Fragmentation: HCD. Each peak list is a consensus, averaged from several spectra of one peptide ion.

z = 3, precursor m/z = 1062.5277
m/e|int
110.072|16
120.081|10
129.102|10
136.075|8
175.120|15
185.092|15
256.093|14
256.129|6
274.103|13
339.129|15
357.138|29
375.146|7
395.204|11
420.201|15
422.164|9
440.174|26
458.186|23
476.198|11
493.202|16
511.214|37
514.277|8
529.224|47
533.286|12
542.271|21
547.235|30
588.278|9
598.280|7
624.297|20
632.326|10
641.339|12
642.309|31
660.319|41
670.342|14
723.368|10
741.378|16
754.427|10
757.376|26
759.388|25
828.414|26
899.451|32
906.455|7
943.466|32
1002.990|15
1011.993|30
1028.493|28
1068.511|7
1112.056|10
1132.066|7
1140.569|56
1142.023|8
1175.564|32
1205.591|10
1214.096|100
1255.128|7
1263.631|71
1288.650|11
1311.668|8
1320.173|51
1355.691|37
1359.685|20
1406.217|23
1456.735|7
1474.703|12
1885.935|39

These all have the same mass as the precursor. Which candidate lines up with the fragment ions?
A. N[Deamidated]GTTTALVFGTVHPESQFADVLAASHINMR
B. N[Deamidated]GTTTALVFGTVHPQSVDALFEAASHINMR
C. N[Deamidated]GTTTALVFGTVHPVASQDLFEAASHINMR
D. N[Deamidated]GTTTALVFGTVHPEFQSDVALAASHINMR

Select B (N[Deamidated]GTTTALVFGTVHPQSVDALFEAASHINMR).

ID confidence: 0.99
Peak identities: 110.072 -> immonium H; 120.081 -> immonium F; 175.120 -> y1; 256.093 -> b3-H2O; 274.103 -> b3; 357.138 -> b4-H2O; 375.146 -> b4; 395.204 -> internal GTVH; 420.201 -> y3; 458.186 -> b5-H2O; 476.198 -> b5; 529.224 -> b6-H2O; 533.286 -> y4; 547.235 -> b6; 588.278 -> y10^2+; 598.280 -> internal PQSVDA; 632.326 -> a7; 642.309 -> b7-H2O; 660.319 -> b7; 670.342 -> y5; 741.378 -> b8-H2O; 757.376 -> y6; 759.388 -> b8; 828.414 -> y7; 899.451 -> y8; 906.455 -> b9; 943.466 -> y17^2+; 1002.990 -> y18-H2O^2+; 1011.993 -> y18^2+; 1028.493 -> y9; 1112.056 -> y20^2+; 1140.569 -> y21^2+; 1175.564 -> y10; 1205.591 -> y22-NH3^2+; 1214.096 -> y22^2+; 1255.128 -> y23-NH3^2+; 1263.631 -> y23^2+; 1288.650 -> y11; 1311.668 -> y24-NH3^2+; 1320.173 -> y24^2+; 1355.691 -> y25^2+; 1359.685 -> y12; 1406.217 -> y26^2+; 1456.735 -> y27^2+; 1474.703 -> y13; 1885.935 -> y17